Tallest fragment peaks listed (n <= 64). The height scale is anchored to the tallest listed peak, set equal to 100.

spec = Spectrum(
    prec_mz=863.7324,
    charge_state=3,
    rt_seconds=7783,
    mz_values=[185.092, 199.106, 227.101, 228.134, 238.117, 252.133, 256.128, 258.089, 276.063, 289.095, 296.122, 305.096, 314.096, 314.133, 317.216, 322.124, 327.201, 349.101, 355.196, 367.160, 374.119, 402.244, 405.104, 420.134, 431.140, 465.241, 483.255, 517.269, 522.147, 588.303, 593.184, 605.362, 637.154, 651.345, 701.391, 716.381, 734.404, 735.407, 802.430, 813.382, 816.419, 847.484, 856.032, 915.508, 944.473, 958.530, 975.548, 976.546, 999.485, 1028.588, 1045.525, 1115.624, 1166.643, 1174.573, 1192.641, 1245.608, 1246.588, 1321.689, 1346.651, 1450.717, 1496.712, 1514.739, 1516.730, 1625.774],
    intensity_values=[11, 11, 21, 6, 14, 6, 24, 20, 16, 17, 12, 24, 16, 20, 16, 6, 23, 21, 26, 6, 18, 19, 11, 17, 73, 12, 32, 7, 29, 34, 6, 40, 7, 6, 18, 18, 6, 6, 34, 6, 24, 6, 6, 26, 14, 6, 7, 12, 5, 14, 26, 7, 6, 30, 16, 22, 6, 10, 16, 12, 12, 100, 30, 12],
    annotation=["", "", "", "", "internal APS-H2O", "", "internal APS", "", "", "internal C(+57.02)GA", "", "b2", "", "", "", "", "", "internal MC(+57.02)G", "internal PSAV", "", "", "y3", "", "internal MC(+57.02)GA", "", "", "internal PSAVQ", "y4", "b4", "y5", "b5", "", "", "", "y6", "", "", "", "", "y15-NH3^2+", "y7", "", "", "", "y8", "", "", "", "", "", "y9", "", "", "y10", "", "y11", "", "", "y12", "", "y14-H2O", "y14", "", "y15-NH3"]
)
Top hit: (+42.01)-MMC(+57.02)GAPSAVQPATAETQDIADQVR [confident]
Error: +3.3 ppm
Intensity explained: 48%
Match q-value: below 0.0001
Organism: Macaca mulatta
Measured neutral mass: 2588.175 Da

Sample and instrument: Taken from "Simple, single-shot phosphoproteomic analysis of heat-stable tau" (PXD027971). Species in the dataset: Macaca mulatta and Rattus norvegicus. Conditions of this sample: material: dorsolateral prefrontal cortex; time: 15.5 years of age; age group: young; extract: heat-stable fraction, total lysate (unenriched). Proteins were digested with trypsin. Acquisition instrument: Q Exactive.